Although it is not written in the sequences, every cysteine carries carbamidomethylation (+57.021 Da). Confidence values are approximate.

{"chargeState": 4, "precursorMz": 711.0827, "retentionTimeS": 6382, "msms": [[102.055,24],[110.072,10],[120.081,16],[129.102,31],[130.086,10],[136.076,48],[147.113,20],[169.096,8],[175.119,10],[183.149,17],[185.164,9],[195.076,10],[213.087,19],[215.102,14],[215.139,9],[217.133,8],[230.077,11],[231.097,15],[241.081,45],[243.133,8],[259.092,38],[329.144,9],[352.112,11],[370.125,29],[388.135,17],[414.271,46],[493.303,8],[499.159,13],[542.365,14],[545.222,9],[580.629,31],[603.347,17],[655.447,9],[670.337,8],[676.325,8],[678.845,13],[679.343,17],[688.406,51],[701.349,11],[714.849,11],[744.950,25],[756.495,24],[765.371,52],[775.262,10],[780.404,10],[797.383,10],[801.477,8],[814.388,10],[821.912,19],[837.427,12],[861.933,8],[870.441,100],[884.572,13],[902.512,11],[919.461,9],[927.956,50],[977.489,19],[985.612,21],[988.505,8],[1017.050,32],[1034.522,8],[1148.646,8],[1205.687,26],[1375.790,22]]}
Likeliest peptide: EEEEEELVDPLTTVREHCEQLEK
Est. probability: 0.90
Other candidates: none close
Modified residues: only the fixed ones
Precursor mass error: -0.2 ppm
Explained intensity: 48%
Protein: Cytochrome b-c1 complex subunit 6, mitochondrial (Uqcrh, P99028)
Organism: Mus musculus
Order not fixed by the main ion series: T13-E22
Peak identities: 147.113 -> y1 +K | 714.849 -> y11²⁺ | 765.371 -> y12²⁺ +T | 821.912 -> y13²⁺ +L | 870.441 -> y14²⁺ +P | 580.629 -> y14³⁺ | 927.956 -> y15²⁺ +D | 977.489 -> y16²⁺ +V | 259.092 -> b2 +EE | 388.135 -> b3 +E | 775.262 -> b6 +EEE | 129.102 -> y1-H2O | 130.086 -> y1-NH3 | 861.933 -> y14-NH3²⁺ | 241.081 -> b2-H2O | 370.125 -> b3-H2O | 102.055 -> a1 | 231.097 -> a2 | 213.087 -> DP internal | 215.102 -> VD internal | 215.139 -> LT internal | 243.133 -> EL internal | 110.072 -> imm H

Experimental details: Taxon: Mus musculus. Sample conditions: genotype: wild type; material: heart; extract: integral membrane fraction (carbonate-extracted); time: adult. Protein digestion was performed with trypsin.